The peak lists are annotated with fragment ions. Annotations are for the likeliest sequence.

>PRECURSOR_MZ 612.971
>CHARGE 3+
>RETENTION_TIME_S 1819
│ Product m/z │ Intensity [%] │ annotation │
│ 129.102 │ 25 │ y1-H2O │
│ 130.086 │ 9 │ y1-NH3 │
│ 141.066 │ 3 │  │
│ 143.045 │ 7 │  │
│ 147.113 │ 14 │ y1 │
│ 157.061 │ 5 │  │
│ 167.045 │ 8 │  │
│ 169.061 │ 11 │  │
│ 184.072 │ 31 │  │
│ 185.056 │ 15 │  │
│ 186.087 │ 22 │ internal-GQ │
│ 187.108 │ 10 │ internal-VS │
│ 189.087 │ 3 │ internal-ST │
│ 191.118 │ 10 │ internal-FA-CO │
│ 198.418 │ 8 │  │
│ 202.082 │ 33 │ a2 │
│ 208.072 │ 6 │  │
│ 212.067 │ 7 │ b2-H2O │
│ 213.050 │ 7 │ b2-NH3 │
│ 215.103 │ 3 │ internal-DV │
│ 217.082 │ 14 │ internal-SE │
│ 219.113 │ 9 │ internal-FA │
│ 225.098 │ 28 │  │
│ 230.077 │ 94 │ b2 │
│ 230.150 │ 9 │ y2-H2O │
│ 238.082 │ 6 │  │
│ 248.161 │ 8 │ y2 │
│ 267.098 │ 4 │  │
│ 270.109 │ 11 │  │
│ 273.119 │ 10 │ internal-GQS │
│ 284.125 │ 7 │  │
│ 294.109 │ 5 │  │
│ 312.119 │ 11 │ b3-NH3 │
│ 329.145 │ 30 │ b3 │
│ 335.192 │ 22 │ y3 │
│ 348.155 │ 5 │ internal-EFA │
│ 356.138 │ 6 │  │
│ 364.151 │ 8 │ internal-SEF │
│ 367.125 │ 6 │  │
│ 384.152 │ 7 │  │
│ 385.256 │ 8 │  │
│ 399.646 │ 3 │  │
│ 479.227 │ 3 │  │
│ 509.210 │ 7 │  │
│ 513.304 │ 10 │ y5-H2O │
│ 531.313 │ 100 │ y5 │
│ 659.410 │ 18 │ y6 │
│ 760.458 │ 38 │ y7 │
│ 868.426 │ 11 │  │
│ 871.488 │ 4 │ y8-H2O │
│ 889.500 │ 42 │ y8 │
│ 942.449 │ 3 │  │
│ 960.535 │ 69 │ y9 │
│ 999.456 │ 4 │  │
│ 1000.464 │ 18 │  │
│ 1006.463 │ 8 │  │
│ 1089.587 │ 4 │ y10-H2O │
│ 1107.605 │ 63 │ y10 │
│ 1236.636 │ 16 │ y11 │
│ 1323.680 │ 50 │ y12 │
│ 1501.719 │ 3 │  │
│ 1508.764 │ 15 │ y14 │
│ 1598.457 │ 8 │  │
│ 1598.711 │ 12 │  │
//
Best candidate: NDVGQSEFAETKPVSTK
Confidence: 0.99
Lower-ranked matches: none
Formula: C78H125N21O30
Calculated mass: 1835.8901 Da
Backbone bonds with an ion: 13 of 16
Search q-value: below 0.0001

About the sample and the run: organism=Schistosoma mansoni. Sample conditions: material: esophageal fragment; time: adult, 45 days after mouse infection. Digested with trypsin.